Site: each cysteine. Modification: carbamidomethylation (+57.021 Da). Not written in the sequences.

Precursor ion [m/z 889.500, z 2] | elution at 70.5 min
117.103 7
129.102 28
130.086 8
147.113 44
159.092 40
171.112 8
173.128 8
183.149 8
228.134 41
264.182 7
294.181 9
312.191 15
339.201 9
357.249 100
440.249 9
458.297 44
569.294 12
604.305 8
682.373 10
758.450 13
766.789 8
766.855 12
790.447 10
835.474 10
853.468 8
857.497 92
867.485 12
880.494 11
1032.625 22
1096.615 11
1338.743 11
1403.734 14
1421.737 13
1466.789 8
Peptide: TPLQELHQM(+15.99)ILTPIK (very high, 99%)
Formula: C80H136N20O23S
Theoretical neutral mass: 1776.9808 Da
Explained intensity: 73%
Bond coverage: 9 of 14
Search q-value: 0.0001
Measured neutral mass: 1776.985 Da
Residues whose order the peaks leave open: T1-P2, H7-I10, P13-I14
Marked peaks: 129.102 y1-H2O+; 130.086 y1-NH3+; 147.113 y1+; 171.112 a2+; 294.181 b3-H2O+; 312.191 b3+; 339.201 int. PLQ; 357.249 y3+; 440.249 b4+; 458.297 y4+; 569.294 b5+; 604.305 b10++; 682.373 b6+; 758.450 y13-CH4SO++; 790.447 y13++; 857.497 p-CH4SO++; 880.494 p-H2O++; 1096.615 y9+; 1338.743 y11+; 1403.734 b12-H2O+; 1421.737 b12+; 1466.789 y12+

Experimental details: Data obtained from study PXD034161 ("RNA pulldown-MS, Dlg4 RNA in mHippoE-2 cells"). Material from Mus musculus was analysed. Digested with trypsin. Spectra from Q Exactive HF.